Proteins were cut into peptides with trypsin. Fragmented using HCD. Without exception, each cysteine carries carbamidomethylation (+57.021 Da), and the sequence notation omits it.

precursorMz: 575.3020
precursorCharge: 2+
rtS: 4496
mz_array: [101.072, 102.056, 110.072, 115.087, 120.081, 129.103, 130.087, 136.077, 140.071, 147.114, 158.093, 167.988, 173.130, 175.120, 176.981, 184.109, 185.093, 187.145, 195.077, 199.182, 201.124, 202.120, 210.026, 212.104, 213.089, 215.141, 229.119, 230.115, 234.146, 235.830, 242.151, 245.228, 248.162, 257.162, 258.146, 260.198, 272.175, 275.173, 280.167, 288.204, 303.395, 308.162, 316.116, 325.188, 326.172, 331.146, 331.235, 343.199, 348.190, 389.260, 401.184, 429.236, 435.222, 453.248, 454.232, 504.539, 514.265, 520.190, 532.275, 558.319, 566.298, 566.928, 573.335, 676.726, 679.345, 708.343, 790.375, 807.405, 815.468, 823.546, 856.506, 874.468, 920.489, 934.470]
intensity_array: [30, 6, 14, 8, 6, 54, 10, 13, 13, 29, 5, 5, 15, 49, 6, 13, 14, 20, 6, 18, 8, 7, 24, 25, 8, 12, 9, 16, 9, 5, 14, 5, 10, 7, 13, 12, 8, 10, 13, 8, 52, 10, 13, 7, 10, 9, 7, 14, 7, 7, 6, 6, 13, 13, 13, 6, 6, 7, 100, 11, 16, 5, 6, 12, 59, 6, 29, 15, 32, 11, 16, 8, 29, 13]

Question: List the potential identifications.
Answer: QTLQFPSGGSK
ID confidence: firm

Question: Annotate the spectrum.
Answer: 147.11 -> y1 | 234.15 -> y2 | 348.19 -> y4 | 435.22 -> y5 | 532.28 -> y6 | 679.35 -> y7 | 807.41 -> y8 | 920.49 -> y9 | 230.12 -> b2 | 343.20 -> b3 | 129.10 -> y1-H2O | 130.09 -> y1-NH3 | 514.27 -> y6-H2O | 790.38 -> y8-NH3 | 212.10 -> b2-H2O | 213.09 -> b2-NH3 | 325.19 -> b3-H2O | 326.17 -> b3-NH3 | 453.25 -> b4-H2O | 454.23 -> b4-NH3 | 101.07 -> a1 | 202.12 -> a2 | 566.30 -> precursor-H2O^2+ | 185.09 -> internal PS | 187.15 -> internal TL-CO | 215.14 -> internal TL | 242.15 -> internal LQ | 120.08 -> imm F

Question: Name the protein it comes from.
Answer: AT02348p (UQCR-C2, Q9VV75), residues 226 to 236.

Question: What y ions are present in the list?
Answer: y1, y2, y4, y5, y6, y7, y8 and y9.